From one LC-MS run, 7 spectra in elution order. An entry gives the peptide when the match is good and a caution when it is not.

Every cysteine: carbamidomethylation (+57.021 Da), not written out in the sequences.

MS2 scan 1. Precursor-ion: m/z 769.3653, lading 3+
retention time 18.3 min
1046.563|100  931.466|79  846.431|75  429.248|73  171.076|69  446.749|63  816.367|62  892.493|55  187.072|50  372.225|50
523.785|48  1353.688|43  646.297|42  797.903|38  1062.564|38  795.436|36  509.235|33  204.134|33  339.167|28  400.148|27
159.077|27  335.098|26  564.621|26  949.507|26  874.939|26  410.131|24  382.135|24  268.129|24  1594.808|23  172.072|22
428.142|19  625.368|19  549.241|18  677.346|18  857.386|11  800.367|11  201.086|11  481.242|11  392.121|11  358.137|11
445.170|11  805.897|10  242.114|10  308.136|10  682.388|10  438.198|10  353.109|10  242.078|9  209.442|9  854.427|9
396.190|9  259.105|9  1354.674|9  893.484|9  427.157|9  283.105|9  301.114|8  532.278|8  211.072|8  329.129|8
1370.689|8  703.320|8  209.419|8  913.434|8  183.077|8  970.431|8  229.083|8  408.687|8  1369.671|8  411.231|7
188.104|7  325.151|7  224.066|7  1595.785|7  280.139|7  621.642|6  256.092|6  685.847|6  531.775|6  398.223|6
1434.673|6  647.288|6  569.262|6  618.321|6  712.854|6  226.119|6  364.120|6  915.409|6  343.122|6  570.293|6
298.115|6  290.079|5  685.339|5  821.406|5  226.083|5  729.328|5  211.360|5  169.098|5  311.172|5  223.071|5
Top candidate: GENGSP[Oxidation]GPP[Oxidation]GAP[Oxidation]GHPGPP[Oxidation]GPVGPAGK 70%; alternatively GENGSP[Oxidation]GPP[Oxidation]GAPGHP[Oxidation]GPP[Oxidation]GPVGPAGK 5%; alternatively something unlisted 25%
Peak annotations for the leading candidate: y12 1046.563; y21²⁺ 931.466; y19²⁺ 846.431; y5 429.248; internal P[Oxidation]G 171.076; y10²⁺ 446.749; y10 892.493; b2 187.072; y4 372.225; y12²⁺ 523.785; y15 1353.688; y18²⁺ 797.903; y9 795.436; internal P[Oxidation]GPP[Oxidation]GA 509.235; y2 204.134; internal PP[Oxidation]GA 339.167; a2 159.077; y11 949.507; y20²⁺ 874.939; internal P[Oxidation]GP 268.129; y18 1594.808; internal NG 172.072; b5-NH3 428.142; y7 625.368; internal P[Oxidation]GAP[Oxidation]GH 549.241; y15²⁺ 677.346; internal SP[Oxidation] 201.086; b4 358.137; b5 445.170; internal P[Oxidation]GA 242.114; internal P[Oxidation]GH 308.136; y8 682.388; internal P[Oxidation]GPP[Oxidation]G 438.198; internal NGS 259.105; b5-H2O 427.157; b3-H2O 283.105; b3 301.114; internal SP[Oxidation]-H2O 183.077; internal GPP[Oxidation]G 325.151; y9²⁺ 398.223; internal GPA 226.119; internal PA 169.098; internal GPVG 311.172

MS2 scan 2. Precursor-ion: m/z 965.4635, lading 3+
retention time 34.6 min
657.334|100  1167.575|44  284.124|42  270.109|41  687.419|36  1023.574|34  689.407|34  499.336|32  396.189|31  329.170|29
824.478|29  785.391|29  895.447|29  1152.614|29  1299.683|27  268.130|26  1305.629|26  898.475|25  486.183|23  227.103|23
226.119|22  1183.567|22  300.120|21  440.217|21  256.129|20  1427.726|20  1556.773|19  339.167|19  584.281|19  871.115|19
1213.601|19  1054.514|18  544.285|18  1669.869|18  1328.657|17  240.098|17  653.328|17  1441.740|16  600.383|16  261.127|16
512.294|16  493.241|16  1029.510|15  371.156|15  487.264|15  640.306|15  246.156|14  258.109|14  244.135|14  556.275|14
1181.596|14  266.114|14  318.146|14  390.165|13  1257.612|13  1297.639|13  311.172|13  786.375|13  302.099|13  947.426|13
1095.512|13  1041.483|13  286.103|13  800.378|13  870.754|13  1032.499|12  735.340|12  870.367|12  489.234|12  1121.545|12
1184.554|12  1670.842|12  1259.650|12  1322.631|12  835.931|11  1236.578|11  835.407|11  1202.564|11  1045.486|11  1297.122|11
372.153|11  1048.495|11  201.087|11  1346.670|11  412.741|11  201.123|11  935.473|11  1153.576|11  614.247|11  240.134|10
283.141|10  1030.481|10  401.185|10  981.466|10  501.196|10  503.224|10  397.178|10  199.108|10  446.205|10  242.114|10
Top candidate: GPEPSGEDQQQALEQFEGAAHSTPVRK via the M+1 peak 85%; alternatively something unlisted 15%
Intensity explained: 32%
Peak annotations: b3 284.124; y6 687.419; y10 1023.574; y4 499.336; y7 824.478; y11 1152.614; y12 1299.683; y24²⁺ 1305.629; internal PSGED 486.183; a3 256.129; y13 1427.726; y14 1556.773; y22²⁺ 1213.601; y19-NH3²⁺ 1054.514; y15 1669.869; internal EGA-H2O 240.098; y5 600.383; y10²⁺ 512.294; internal EPSG 371.156; internal EGA 258.109; b3-H2O 266.114; internal GED 302.099; y24³⁺ 870.754; y24-NH3²⁺ 1297.122; internal DQQ 372.153; y7²⁺ 412.741; internal PSGEDQ 614.247; internal EDQQ 501.196; internal PSG 242.114

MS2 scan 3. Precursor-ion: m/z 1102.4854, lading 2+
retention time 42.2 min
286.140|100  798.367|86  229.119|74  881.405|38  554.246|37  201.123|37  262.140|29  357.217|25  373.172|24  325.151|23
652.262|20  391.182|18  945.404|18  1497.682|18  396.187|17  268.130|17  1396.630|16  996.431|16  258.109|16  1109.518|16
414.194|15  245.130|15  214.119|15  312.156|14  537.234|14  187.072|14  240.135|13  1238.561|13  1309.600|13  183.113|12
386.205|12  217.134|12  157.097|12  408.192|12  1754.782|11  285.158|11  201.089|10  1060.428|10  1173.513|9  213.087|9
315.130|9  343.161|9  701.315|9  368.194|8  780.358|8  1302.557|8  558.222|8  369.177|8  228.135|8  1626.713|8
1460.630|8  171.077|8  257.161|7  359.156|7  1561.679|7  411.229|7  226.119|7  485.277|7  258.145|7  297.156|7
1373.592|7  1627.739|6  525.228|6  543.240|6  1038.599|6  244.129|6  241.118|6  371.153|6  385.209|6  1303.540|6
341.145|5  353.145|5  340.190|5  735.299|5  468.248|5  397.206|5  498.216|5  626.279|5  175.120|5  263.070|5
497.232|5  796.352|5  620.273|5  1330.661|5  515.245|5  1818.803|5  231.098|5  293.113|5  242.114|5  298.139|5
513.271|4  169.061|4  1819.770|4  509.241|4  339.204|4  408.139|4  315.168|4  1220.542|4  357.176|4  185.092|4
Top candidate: VEGVGAETSAELDM[Oxidation]PFYEDK via the M+1 peak 99%
Intensity explained: 73%
Peak annotations: b3 286.140; y6 798.367; b2 229.119; y7-CH4SO 881.405; y4 554.246; a2 201.123; y2 262.140; a4 357.217; y3-H2O 373.172; internal PFYED 652.262; y3 391.182; y7 945.404; y13-CH4SO 1497.682; b3-H2O 268.130; y12-CH4SO 1396.630; y8-CH4SO 996.431; internal GAE 258.109; y9-CH4SO 1109.518; internal PF 245.130; internal GVG 214.119; internal PFYE 537.234; internal EG 187.072; y10-CH4SO 1238.561; y11-CH4SO 1309.600; internal PF-CO 217.134; internal GV 157.097; internal PFY 408.192; y16-CH4SO 1754.782; internal GVGA 285.158; internal AE 201.089; y8 1060.428; y9 1173.513; internal ET-H2O 213.087; internal EGVG 343.161; y5 701.315; y6-H2O 780.358; y10 1302.557; internal VGA 228.135; y14-CH4SO 1626.713; y12 1460.630; internal GAET 359.156; y13 1561.679; a3 258.145; y11 1373.592; y2-H2O 244.129; b4 385.209; internal DM[Oxidation] 263.070; internal ET 231.098; internal YE 293.113; b6 513.271; internal EG-H2O 169.061; internal YED 408.139; internal VGAE 357.176

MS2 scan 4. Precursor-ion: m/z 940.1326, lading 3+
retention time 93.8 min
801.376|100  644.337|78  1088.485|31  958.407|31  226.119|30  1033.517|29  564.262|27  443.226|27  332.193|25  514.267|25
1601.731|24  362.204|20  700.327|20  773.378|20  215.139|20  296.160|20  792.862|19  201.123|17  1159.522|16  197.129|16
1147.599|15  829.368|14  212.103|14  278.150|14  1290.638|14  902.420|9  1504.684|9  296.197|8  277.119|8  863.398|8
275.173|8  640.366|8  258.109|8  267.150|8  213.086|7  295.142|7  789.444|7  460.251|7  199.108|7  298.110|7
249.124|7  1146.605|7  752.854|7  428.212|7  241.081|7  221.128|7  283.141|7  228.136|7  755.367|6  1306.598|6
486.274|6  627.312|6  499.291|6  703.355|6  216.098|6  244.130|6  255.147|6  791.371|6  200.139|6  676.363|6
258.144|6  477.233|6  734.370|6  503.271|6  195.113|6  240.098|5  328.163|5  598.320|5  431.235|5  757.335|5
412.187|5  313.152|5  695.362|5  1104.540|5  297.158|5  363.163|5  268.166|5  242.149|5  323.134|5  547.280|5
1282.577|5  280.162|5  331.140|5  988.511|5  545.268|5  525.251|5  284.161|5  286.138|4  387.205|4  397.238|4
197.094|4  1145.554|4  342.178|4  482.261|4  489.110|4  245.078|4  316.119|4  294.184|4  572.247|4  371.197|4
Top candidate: VGEAGLLSVDCSEAGPGALGLEAVSDSGAK via the M+2 peak 90%
Intensity explained: 15%
Peak annotations: y11 1033.517; y6 564.262; y4 362.204; y2-NH3 201.123; y12+i 1147.599; y9 863.398; y3 275.173; b7 640.366; y12 1146.605; y2-H2O 200.139; a3 258.144; y5 477.233; y8 734.370; b3 286.138; y24²⁺ 1145.554

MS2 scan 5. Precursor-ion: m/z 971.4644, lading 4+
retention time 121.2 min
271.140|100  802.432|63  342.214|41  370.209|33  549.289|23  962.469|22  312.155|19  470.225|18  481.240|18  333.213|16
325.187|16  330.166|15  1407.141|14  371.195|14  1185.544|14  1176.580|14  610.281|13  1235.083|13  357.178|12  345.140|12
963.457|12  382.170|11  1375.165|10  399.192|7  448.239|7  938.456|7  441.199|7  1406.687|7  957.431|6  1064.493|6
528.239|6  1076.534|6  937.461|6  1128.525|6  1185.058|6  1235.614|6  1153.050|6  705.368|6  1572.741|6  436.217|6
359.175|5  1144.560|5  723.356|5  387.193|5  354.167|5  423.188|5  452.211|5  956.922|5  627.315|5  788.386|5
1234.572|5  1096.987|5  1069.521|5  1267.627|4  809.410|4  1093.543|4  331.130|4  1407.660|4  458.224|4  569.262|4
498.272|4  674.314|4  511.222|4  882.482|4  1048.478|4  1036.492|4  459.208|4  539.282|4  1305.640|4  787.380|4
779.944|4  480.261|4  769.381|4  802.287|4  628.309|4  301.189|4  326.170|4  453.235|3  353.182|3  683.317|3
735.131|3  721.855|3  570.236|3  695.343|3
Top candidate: VGNVQELSELSEQVLETLHDAM[Oxidation]HETLCPGVTDVSK via the M+2 peak 60%; alternatively VGNVQELSELSEQ[Deamidated]VLETLHDAM[Oxidation]HETLCPGVTDVSK via the M+1 peak 35%
Peak annotations for the leading candidate: b3 271.140; y8 802.432; a4 342.214; b4 370.209; y5 549.289; y9 962.469; internal ELS-H2O 312.155; internal PGVTD 470.225; b5-NH3 481.240; y3 333.213; internal ELS 330.166; internal QEL 371.195; y11 1176.580; b6-NH3 610.281; y22²⁺+i 1235.083; internal VQE 357.178; internal SEQ 345.140; y4 448.239; b9-H2O 938.456; y25²⁺ 1406.687; y17²⁺+i 957.431; y20²⁺ 1128.525; y21²⁺ 1185.058; y7 705.368; b7-NH3 723.356; y17²⁺ 956.922; b6 627.315; y22²⁺ 1234.572; b12-H2O 1267.627; b8-H2O 809.410; internal QELS 458.224; b5 498.272; internal ELSE 459.208; y12 1305.640; b5-H2O 480.261; b4-NH3 353.182; y13²⁺ 721.855

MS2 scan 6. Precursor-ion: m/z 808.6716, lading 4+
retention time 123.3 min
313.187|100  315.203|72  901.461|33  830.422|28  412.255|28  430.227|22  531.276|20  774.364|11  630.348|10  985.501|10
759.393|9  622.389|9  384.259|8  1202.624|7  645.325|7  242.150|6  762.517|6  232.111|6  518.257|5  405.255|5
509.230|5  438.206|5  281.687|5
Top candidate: AQLVPLPPSTYVEFAVAATDCVAAEVTDPAK via the M+1 peak 90%
Intensity explained: 84%
Peak annotations: b3 313.187; y3 315.203; y9 901.461; y8 830.422; b4 412.255; y4 430.227; y5 531.276; y6 630.348; y7 759.393; b6 622.389; a4 384.259; internal PPSTYV 645.325; internal QL 242.150

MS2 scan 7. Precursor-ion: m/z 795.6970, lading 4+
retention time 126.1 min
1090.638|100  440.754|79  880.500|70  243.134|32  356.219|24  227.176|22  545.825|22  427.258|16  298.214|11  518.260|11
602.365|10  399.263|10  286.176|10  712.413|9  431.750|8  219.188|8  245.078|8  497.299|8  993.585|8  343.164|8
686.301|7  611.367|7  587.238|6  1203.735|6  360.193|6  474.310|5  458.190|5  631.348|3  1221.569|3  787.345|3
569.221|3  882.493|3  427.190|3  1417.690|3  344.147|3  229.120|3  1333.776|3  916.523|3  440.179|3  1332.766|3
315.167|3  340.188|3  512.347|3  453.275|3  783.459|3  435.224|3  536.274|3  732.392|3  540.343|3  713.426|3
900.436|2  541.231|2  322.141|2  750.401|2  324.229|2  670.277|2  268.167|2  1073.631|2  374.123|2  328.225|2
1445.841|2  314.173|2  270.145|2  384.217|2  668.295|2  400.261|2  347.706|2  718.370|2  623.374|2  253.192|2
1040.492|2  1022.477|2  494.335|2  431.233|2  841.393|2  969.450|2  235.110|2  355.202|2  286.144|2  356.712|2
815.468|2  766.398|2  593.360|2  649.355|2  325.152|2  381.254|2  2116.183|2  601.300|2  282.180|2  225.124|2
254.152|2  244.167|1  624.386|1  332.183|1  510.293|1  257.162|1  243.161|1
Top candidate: GGVEDEVTLSAYITIALLEIPLPATHTVVR via the M+2 peak 99%
Intensity explained: 85%
Peak annotations: y10 1090.638; y8²⁺ 440.754; y8 880.500; internal LE 243.134; internal LLE 356.219; internal LL 227.176; y10²⁺ 545.825; internal ALLE 427.258; internal IAL 298.214; y11²⁺ 602.365; internal ITIA 399.263; internal TIA 286.176; y6 712.413; y8-H2O²⁺ 431.750; internal ED 245.078; y9²⁺ 497.299; y9 993.585; b4 343.164; b7 686.301; y5 611.367; b6 587.238; y11 1203.735; y4 474.310; b5 458.190; b12 1221.569; b8 787.345; b6-H2O 569.221; b14-H2O 1417.690; internal VED 344.147; internal VE 229.120; y12+i 1333.776; b5-H2O 440.179; y12 1332.766; a4 315.167; internal EIP 340.188; internal LEIP 453.275; y7 783.459; internal LSAY 435.224; b9 900.436; internal SAY 322.141; internal IPL 324.229; internal TIA-H2O 268.167; y10-NH3 1073.631; internal EDE 374.123; internal ITI 328.225; y13 1445.841; internal PAT 270.145; b7-H2O 668.295; y6-H2O²⁺ 347.706; b11-H2O 1040.492; b10-H2O 969.450; internal AY 235.110; y6²⁺ 356.712; y5-H2O 593.360; b4-H2O 325.152; internal LPA 282.180; internal LE-H2O 225.124; y2-NH3 257.162

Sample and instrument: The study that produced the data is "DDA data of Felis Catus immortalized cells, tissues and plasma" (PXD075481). Sample from Felis catus. Resource study building a PeptideAtlas of the domestic cat proteome from immortalized feline cell lines, several tissues and serum using DDA proteomics. Tissues come from a single healthy cat, acquired as technical replicate runs; the aim is identification coverage, not comparison between groups. Conditions of this sample: material: brain tissue; health: healthy. Proteolysis: trypsin. Fragmentation by HCD; spectra measured on Q Exactive HF.